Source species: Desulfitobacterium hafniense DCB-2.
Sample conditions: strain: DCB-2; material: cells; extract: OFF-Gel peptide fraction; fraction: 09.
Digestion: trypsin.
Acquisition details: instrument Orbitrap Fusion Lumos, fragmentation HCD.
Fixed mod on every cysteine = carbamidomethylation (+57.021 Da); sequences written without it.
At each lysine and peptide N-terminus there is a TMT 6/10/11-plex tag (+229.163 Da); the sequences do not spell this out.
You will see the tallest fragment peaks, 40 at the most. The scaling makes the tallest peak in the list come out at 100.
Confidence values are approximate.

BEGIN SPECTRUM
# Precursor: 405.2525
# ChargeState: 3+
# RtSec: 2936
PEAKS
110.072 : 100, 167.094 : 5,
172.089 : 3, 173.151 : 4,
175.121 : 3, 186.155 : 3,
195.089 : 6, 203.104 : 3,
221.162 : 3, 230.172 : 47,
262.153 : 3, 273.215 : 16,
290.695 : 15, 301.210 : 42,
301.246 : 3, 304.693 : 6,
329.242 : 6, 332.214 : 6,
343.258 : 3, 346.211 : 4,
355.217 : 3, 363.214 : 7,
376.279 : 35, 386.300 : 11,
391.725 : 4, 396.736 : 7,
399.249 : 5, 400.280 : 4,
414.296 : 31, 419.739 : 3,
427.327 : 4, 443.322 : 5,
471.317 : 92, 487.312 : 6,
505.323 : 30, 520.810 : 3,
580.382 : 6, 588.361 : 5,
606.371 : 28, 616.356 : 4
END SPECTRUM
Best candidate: AIGHTEK
Conf.: 0.99
Competing matches: nothing close
PTMs: only the fixed ones | Molecular formula: C48[13C]8H94N12[15N]2O15 | Theoretical neutral mass: 1212.7232 Da | Mass error: +10.2 ppm | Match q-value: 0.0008 | Organism: Desulfitobacterium hafniense | Measured neutral mass: 1212.736 Da | Order not fixed by the main ion series: none
Annotation: 110.07 [Imm-H], 167.09 [int(GH-CO)], 195.09 [int(GH)], 230.17 [intact tag], 273.22 [a1+], 301.21 [b1+], 304.69 [b4++], 346.21 [b5-H2O++], 355.22 [b5++], 363.21 [y4-H2O++], 376.28 [y1+], 386.30 [a2+], 391.73 [y5-H2O++], 399.25 [parent-H2O+++], 414.30 [b2+], 419.74 [b6++], 443.32 [a3+], 471.32 [b3+], 487.31 [y2-H2O+], 505.32 [y2+], 588.36 [y3-H2O+], 606.37 [y3+]